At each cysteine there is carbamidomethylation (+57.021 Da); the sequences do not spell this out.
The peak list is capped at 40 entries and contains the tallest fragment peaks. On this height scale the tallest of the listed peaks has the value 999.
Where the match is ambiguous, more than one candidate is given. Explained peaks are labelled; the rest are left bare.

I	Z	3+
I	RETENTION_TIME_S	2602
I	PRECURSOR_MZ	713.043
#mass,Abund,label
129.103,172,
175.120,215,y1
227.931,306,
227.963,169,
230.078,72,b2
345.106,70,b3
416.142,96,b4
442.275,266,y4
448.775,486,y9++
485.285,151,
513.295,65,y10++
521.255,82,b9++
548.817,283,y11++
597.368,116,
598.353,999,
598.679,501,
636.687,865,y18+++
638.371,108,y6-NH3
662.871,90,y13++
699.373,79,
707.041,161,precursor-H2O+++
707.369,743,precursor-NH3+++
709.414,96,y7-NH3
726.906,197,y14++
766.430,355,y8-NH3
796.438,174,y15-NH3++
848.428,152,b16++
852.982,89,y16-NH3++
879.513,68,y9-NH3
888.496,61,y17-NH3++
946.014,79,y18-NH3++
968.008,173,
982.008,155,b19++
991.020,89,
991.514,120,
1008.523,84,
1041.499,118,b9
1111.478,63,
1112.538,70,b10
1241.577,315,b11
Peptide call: NDDALRQVEAELGAGRPGLR, probability 99%
PTMs: none
Theoretical neutral mass: 2136.1036 Da
Intensity explained: 65%
Backbone bonds with an ion: 10 of 19
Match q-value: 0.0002
Protein's organism: Heterocephalus glaber
Order taken from the database: N1-D2, L5-R6, V8-E9, L12-R16, P17-L19

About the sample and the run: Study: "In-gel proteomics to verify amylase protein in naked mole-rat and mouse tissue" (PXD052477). Species in the dataset: Mus musculus and Heterocephalus glaber. Sample details: extract: in-gel tryptic digest. Digestion of the proteins employed trypsin. Spectra were acquired by HCD fragmentation; the instrument was Orbitrap Exploris 480.